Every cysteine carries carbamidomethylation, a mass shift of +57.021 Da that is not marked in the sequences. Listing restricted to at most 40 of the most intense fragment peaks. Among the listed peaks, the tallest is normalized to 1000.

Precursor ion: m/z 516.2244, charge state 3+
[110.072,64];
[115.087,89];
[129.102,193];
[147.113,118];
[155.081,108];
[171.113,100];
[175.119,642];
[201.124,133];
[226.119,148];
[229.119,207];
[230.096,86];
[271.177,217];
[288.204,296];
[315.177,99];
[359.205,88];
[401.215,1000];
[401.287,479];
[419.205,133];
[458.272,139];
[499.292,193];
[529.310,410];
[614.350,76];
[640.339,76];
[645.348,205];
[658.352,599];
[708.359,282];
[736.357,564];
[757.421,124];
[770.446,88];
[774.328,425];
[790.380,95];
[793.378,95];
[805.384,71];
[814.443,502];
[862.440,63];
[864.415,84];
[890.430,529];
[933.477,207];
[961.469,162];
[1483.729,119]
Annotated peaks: 110.072 -> imm H, 175.119 -> y1, 419.205 -> b4, 774.328 -> y6
Leading candidate: HPSPPPCPEDEER
Confidence: 90%
Elemental formula: C64H95N19O24S | Theoretical neutral mass: 1545.6518 Da | Bonds covered: 3 of 12 | Order not shown by the fragments: H1-P4, P5-C7, P8-E12

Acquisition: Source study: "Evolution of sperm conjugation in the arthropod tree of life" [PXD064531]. Experimental condition: organism: Cuerna striata; material: spermatostyles (pooled from several males); extract: SDS-PAGE gel slice, in-gel tryptic digest; fraction: gel slice 2. The protein sample was treated with trypsin for digestion. Mass spectrometer: Orbitrap Fusion Lumos.